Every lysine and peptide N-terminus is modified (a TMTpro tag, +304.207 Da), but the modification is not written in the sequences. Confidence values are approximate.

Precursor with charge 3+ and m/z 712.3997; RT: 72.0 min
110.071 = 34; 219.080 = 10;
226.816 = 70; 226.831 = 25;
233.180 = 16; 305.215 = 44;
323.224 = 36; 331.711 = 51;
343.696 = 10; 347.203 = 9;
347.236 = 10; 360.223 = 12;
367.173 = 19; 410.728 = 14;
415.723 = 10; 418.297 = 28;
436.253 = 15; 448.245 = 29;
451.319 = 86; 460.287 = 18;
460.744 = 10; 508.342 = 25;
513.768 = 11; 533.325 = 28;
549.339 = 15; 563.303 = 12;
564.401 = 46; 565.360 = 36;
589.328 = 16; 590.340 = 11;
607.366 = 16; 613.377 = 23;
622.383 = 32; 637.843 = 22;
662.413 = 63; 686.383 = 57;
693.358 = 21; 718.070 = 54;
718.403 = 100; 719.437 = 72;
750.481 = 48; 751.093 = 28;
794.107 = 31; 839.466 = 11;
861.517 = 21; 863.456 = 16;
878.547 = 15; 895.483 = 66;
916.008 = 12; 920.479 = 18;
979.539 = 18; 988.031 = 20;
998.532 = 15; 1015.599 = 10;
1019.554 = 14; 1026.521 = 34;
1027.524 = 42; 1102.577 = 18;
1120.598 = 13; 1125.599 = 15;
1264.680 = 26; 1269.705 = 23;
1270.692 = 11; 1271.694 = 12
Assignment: IDGQW(ox)VTHQWLK
Confidence: 0.90
Modifications: oxidation on W5; Molecular formula: C87[13C]14H153N21[15N]4O25; Intensity explained: 33%; Backbone bonds with an ion: 11 of 11; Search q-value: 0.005; Neutral mass: 2134.177 Da
What each peak is: 110.07 immonium H; 305.22 cleaved tag; 367.17 internal THQ; 418.30 b1; 451.32 y1; 533.33 b2; 564.40 y2; 590.34 b3; 693.36 b9++; 718.40 b4; 750.48 y3; 861.52 y4-NH3; 878.55 y4; 920.48 b5; 1015.60 y5; 1019.55 b6; 1102.58 b7-H2O; 1120.60 b7

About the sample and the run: The digestion used trypsin. Recorded on Orbitrap Fusion Lumos.